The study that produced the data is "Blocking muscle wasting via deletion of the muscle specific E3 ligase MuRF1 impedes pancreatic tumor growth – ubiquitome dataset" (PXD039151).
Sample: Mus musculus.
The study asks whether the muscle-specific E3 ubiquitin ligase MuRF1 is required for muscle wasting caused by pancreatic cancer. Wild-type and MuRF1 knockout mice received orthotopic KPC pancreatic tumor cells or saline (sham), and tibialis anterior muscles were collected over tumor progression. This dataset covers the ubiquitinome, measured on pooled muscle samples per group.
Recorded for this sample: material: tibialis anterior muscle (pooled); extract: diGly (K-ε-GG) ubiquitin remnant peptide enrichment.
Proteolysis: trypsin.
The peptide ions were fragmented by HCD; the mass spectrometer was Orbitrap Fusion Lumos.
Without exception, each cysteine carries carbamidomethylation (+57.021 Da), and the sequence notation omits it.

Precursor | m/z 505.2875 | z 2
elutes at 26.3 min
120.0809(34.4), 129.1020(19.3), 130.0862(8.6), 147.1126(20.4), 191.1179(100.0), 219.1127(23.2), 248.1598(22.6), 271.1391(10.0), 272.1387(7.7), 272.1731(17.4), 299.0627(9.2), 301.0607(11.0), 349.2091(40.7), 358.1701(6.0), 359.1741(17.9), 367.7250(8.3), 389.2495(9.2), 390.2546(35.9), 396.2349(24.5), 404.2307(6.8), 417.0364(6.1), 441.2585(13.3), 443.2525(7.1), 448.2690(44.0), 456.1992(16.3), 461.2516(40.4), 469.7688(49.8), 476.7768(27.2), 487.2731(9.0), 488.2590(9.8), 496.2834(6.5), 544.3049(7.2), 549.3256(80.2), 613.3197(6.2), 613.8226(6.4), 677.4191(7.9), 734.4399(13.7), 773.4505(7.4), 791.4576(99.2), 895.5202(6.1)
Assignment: AFK[+114.0429]TVTTK (confidence 0.99)
Modified residues: a diglycine remnant of ubiquitin on K3
Calculated monoisotopic mass: 1008.5604 Da
Backbone bonds with an ion: 7 of 7
Protein's organism: Mus musculus
Neutral mass: 1008.560 Da
Assigned peaks: a(2) (191.1179), y(6) (791.4576), y(5) (549.3256), y(7)²⁺ (469.7688), y(4) (448.2690), y(3) (349.2091), b(3) (461.2516), imm(F) (120.0809), y(6)²⁺ (396.2349), b(2) (219.1127), y(2) (248.1598), y(1) (147.1126), y(1)-H2O (129.1020), y(1)-NH3 (130.0862), y(6)-H2O (773.4505), K[+114.0429]TVT internal (544.3049), parent-H2O²⁺ (496.2834)